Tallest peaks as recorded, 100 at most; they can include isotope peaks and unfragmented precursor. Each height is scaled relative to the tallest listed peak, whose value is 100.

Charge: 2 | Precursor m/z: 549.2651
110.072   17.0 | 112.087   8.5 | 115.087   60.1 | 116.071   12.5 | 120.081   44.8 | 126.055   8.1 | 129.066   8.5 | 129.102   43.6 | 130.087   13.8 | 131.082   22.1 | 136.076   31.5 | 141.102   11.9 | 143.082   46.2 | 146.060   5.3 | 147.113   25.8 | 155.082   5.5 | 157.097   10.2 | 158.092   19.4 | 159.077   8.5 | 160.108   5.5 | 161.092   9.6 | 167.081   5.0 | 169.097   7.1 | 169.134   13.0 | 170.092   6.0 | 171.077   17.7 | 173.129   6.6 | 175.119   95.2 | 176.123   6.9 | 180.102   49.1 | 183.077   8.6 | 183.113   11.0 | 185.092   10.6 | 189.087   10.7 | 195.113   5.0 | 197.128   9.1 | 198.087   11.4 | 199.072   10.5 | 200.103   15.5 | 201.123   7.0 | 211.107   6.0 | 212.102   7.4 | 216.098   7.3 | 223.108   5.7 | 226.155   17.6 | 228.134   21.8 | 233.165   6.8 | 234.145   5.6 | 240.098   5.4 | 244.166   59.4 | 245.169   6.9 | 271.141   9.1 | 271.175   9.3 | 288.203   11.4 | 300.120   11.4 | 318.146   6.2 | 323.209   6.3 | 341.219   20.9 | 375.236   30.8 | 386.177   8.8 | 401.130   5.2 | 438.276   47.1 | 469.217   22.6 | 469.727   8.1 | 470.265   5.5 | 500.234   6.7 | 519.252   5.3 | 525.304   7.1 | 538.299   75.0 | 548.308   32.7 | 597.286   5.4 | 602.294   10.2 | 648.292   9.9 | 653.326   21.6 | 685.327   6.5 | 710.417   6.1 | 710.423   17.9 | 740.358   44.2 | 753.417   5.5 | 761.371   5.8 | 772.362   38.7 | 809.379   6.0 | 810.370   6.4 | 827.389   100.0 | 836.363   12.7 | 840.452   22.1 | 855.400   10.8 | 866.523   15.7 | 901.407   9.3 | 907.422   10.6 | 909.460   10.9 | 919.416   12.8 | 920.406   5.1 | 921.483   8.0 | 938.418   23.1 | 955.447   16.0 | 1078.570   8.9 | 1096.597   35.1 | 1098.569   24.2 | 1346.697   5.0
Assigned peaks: 175.119 y1 | 288.203 y2 | 375.236 y3 | 538.299 y4 | 653.326 y5 | 740.358 y6 | 827.389 y7 | 955.447 y8 | 143.082 b2 | 271.141 b3 | 158.092 y1-NH3 | 271.175 y2-NH3 | 809.379 y7-H2O | 810.370 y7-NH3 | 938.418 y8-NH3 | 115.087 a2 | 112.087 imm(R-NH3) | 136.076 imm(Y) | 176.123 y1 iso1
Matches:
  AAQSSDYSLR (confidence 0.99)
Molecular formula: C45H72N14O18
Share of listed intensity explained: 36%
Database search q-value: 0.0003
Measured neutral mass: 1096.516 Da
Order taken from the database: none

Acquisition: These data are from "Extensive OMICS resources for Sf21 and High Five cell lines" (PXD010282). Species in the dataset: Spodoptera frugiperda and Trichoplusia ni. Recorded for this sample: strain: Sf21; material: cells; extract: tryptic peptides, high pH reversed-phase prefractionated; method: MaxQuant Andromeda peak list, HCD FTMS. The digest was prepared with trypsin. Multiply charged fragments may be listed at their singly charged m/z, since the data were charge-deconvoluted.